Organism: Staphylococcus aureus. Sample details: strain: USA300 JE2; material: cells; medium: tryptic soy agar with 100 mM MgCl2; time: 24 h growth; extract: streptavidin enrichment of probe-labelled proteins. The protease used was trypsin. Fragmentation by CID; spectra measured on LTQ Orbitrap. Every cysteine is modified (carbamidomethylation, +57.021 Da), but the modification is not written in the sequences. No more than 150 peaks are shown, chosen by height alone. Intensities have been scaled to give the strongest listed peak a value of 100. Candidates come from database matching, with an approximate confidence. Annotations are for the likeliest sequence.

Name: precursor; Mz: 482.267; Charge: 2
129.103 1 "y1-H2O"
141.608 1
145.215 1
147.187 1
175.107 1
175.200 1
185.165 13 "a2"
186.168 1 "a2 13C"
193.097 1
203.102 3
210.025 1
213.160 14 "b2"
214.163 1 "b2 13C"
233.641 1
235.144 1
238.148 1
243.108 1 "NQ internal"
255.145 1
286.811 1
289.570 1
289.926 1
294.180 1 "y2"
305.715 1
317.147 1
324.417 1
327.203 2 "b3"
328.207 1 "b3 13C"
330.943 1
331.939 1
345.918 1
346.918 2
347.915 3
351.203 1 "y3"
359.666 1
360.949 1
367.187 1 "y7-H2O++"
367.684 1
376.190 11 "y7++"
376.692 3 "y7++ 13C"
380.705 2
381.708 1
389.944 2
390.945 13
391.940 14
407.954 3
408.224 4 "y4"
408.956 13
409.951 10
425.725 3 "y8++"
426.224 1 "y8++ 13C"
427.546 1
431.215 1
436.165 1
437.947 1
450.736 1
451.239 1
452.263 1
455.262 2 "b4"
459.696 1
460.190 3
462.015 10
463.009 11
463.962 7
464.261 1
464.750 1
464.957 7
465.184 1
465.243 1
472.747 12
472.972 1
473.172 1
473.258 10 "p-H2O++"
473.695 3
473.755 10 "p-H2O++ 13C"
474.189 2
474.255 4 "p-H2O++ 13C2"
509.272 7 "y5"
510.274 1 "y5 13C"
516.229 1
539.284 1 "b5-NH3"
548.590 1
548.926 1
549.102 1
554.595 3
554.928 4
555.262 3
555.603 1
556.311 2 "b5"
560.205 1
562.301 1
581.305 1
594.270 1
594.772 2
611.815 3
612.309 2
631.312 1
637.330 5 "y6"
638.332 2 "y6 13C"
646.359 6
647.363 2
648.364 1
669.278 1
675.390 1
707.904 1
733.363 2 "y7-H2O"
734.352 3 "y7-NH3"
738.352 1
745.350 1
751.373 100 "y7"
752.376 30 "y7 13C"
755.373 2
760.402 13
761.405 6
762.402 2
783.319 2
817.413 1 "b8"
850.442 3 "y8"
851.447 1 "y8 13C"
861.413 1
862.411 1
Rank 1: LVNQTGGFK
Chance of being right: 99%
Calculated mass: 962.5185 Da
Explained intensity: 53%